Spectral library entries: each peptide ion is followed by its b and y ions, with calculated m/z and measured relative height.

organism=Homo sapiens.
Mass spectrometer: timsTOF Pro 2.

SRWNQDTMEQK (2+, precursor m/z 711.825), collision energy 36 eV
275.171, 3433 = y2
404.214, 4180 = y3
544.263, 8062 = b4
636.302, 3582 = y5
672.321, 1493 = b5
751.329, 7314 = y6
787.348, 9702 = b6
888.396, 10000 = b7
993.431, 4180 = y8
1019.436, 6416 = b8
1148.479, 1940 = b9
1179.510, 1493 = y9
1276.537, 3433 = b10

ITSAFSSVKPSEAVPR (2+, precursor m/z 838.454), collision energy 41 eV
272.172, 3958 = y2
302.171, 8228 = b3
371.240, 3542 = y3
373.208, 4583 = b4
442.277, 2605 = y4
520.277, 2605 = b5
658.352, 5938 = y6
694.341, 3438 = b7
755.405, 10000 = y7
793.409, 3750 = b8
883.500, 2812 = y8
921.504, 1042 = b9
982.568, 4480 = y9
1069.600, 5103 = y10
1156.632, 5835 = y11
1303.700, 3438 = y12
1305.668, 1042 = b13
1404.737, 1042 = b14

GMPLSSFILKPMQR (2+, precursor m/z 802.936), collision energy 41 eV
399.206, 3044 = b4
434.218, 6665 = y3
486.238, 1594 = b5
531.271, 10000 = y4
573.270, 6958 = b6
659.366, 7827 = y5
772.450, 3188 = y6
833.423, 1594 = b8
885.534, 7827 = y7
1032.602, 6523 = y8
1119.634, 3188 = y9
1206.666, 9419 = y10
1319.750, 3623 = y11

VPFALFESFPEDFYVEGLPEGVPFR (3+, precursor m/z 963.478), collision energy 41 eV
344.197, 2673 = b3
401.216, 8604 = y7++
415.234, 4070 = b4
419.240, 6860 = y3
518.309, 3022 = y4
575.330, 2791 = y5
600.325, 1279 = y11++
675.386, 10000 = b6
801.425, 8604 = y7
804.429, 4070 = b7
914.509, 4302 = y8
971.531, 2673 = y9
1038.530, 5117 = b9
1100.573, 4302 = y10
1199.642, 1163 = y11
1237.599, 1511 = y21++
1379.652, 2673 = b12
1509.774, 2908 = y13
1526.720, 1163 = b13

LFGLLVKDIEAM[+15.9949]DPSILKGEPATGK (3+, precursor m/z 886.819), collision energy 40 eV
730.377, 3774 = y14++
731.387, 3367 = b13++
879.971, 2041 = b16++
1008.520, 10000 = y19++
1058.054, 6631 = y20++
1114.596, 3469 = y21++
1128.666, 5508 = b10
1228.161, 7651 = b23++
1256.672, 1021 = b24++

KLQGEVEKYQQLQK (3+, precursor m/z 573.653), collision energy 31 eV
275.171, 7085 = y2
370.245, 2708 = b3
388.255, 4167 = y3
404.222, 5210 = y6++
427.266, 5000 = b4
468.269, 4583 = y7++
516.314, 2605 = y4
538.293, 2812 = b9++
556.309, 6562 = b5
582.325, 4270 = y9++
602.322, 8335 = b10++
644.373, 6250 = y5
646.846, 2605 = y10++
655.377, 5103 = b6
666.351, 3958 = b11++
675.357, 4167 = y11++
739.386, 10000 = y12++
784.420, 7603 = b7
795.928, 4583 = y13++
807.436, 2396 = y6
935.531, 3855 = y7
1064.573, 1042 = y8
1075.578, 1146 = b9
1331.695, 1250 = b11

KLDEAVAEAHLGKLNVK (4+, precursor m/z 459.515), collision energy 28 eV
246.181, 2844 = y2
357.213, 3210 = b3
360.224, 2111 = y3
454.787, 10000 = y8++
473.308, 5503 = y4
486.256, 8901 = b4
554.827, 1926 = y10++
557.293, 7983 = b5
590.346, 4404 = y11++
656.361, 1926 = b6
658.425, 4221 = y6
727.398, 2111 = b7
771.509, 1009 = y7

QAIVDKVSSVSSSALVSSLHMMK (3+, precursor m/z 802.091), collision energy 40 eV
313.187, 8716 = b3
373.688, 9360 = y6++
412.255, 3076 = b4
417.204, 6152 = y7++
466.738, 6797 = y8++
523.280, 4231 = y9++
546.253, 10000 = y4
557.809, 3462 = b11++
558.799, 8975 = y10++
644.841, 1538 = b13++
655.377, 7178 = b6
659.337, 6284 = y5
680.359, 7437 = b14++
746.369, 8462 = y6
833.401, 8335 = y7
841.478, 6797 = b8
932.469, 9873 = y8
997.008, 3076 = y19++
998.539, 7690 = b20++
1027.578, 2051 = b10
1045.553, 3206 = y9
1046.542, 3206 = y20++
1116.590, 3462 = y10
1138.603, 1282 = y22++
1203.622, 3589 = y11
1377.687, 1282 = y13
1563.787, 1282 = y15
1650.819, 7051 = y16

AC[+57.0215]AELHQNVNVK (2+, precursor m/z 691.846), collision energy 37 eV
232.075, 1868 = b2
246.181, 2698 = y2
303.112, 5684 = b3
360.224, 4607 = y3
432.155, 5229 = b4
459.293, 2905 = y4
545.239, 4150 = b5
573.336, 6182 = y5
682.298, 6763 = b6
701.394, 6890 = y6
810.356, 4275 = b7
838.453, 10000 = y7
924.399, 3113 = b8
951.537, 4358 = y8
1023.468, 2781 = b9
1080.580, 5063 = y9
1137.511, 4399 = b10
1151.617, 5767 = y10
1236.579, 2241 = b11

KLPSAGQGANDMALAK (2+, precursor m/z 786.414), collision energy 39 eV
331.234, 4243 = y3
402.271, 3789 = y4
426.271, 1515 = b4
497.308, 1515 = b5
533.312, 6816 = y5
648.339, 8184 = y6
682.388, 3635 = b7
739.410, 4697 = b8
762.381, 10000 = y7
833.419, 3181 = y8
890.440, 1666 = y9
924.490, 3940 = b10
1018.499, 1515 = y10
1039.517, 3030 = b11
1075.520, 6211 = y11
1146.557, 1666 = y12
1170.557, 9243 = b12
1233.589, 3789 = y13
1241.594, 3484 = b13
1330.642, 1515 = y14
1354.678, 1818 = b14

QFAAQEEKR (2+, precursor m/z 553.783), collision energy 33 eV
303.214, 1642 = y2
347.171, 6567 = b3
432.257, 8506 = y3
561.299, 6719 = y4
689.358, 8506 = y5
760.395, 5820 = y6
831.432, 10000 = y7
978.500, 4775 = y8

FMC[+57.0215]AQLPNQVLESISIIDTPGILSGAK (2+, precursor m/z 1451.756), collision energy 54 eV
475.287, 1733 = y5
638.242, 3201 = b5
751.327, 6001 = b6
843.493, 4534 = y9
958.520, 10000 = y10
1071.604, 1333 = y11
1189.549, 6265 = b10
1271.721, 4133 = y13
1302.633, 4666 = b11
1431.676, 3733 = b12
1600.879, 3066 = y16

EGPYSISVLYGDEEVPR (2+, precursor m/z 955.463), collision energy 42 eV
272.172, 5908 = y2
284.124, 3865 = b3
371.240, 4182 = y3
447.187, 545 = b4
500.283, 2773 = y4
534.219, 5908 = b5
629.325, 3091 = y5
647.304, 3591 = b6
734.336, 2228 = b7
744.352, 3000 = y6
801.374, 10000 = y7
833.404, 4819 = b8
946.488, 4727 = b9
964.437, 8911 = y8
1077.521, 9272 = y9
1109.551, 2410 = b10
1166.573, 2136 = b11
1176.589, 4136 = y10
1263.622, 6729 = y11
1376.706, 5000 = y12
1410.642, 1091 = b13
1463.738, 1000 = y13
1638.753, 1046 = b15